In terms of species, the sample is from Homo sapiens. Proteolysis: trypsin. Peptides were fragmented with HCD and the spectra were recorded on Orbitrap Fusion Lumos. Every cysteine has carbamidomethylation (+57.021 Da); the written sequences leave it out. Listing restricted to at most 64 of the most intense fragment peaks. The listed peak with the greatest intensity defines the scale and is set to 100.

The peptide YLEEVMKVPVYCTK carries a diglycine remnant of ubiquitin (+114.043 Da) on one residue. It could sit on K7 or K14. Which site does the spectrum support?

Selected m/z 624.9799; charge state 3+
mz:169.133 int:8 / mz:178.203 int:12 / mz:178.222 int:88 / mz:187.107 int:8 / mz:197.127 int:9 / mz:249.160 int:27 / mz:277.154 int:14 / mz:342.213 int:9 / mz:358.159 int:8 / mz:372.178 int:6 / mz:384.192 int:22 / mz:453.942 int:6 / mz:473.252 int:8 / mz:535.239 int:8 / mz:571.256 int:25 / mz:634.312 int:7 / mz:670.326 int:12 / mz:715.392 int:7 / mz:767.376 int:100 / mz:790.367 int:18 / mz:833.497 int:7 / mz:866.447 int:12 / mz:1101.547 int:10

Site: K7. Peptide: YLEEVMK[GG]VPVYCTK. The assignment to K7 agrees with y6^2+ at 384.192, y4 at 571.256 and y6 at 767.376, while the assignment to K14 does not.

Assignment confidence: 99%
Annotation: y6 at 767.376, a2 at 249.160, y4 at 571.256, y6^2+ at 384.192, b2 at 277.154, y7 at 866.447, y5 at 670.326, int. K[GG]V at 342.213, int. VP at 197.127, b4 at 535.239, int. VMK[GG] at 473.252, int. EEV at 358.159, int. VP-28 at 169.133, b5 at 634.312, int. LEE at 372.178